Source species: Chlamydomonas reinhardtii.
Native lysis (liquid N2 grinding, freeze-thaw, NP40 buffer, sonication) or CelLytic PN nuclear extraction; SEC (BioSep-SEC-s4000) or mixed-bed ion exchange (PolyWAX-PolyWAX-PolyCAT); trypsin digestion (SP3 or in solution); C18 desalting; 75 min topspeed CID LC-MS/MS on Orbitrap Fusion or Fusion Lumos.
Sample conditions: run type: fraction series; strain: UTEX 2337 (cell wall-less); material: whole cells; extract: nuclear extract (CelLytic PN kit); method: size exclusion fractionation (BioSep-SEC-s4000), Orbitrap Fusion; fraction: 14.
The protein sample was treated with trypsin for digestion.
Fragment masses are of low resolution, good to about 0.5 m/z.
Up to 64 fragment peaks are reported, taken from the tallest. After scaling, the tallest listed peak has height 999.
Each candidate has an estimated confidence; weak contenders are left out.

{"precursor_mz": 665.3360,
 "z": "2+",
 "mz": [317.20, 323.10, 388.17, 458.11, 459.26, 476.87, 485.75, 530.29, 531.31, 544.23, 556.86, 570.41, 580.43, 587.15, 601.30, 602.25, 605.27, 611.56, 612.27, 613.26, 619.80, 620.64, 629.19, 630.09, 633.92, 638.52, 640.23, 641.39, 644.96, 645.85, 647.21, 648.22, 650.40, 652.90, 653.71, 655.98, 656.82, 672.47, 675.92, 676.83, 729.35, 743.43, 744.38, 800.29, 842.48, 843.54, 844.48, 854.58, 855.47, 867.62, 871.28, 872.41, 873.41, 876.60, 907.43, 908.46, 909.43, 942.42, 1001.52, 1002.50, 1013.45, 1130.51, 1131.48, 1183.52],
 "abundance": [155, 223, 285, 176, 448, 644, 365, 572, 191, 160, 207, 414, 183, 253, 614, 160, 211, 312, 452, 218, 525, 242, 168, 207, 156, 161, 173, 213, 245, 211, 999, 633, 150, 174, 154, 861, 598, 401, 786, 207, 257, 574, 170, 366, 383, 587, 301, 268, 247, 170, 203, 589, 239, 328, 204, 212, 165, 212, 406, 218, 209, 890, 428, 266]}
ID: AQEEEAAAAAAAVK, 0.99
PTMs: none | Formula: C55H92N16O22 | Monoisotopic mass: 1328.6572 Da | Cleavages seen: 11 of 13 | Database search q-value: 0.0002 | Neutral mass: 1328.657 Da
Peaks accounted for:
1130.51	y12
655.98	p-18^2
601.30	y7
872.41	y10
743.43	y9
530.29	y6
459.26	y5
1131.48	y12 isotope
1001.52	y11
672.47	y8
800.29	b8
388.17	y4
1183.52	b13
729.35	b7
587.15	b5
873.41	y10 isotope
1002.50	y11 isotope
942.42	b10
1013.45	b11
871.28	b9
531.31	y6 isotope
458.11	b4
640.23	b6-18
744.38	y9 isotope
602.25	y7 isotope
317.20	y3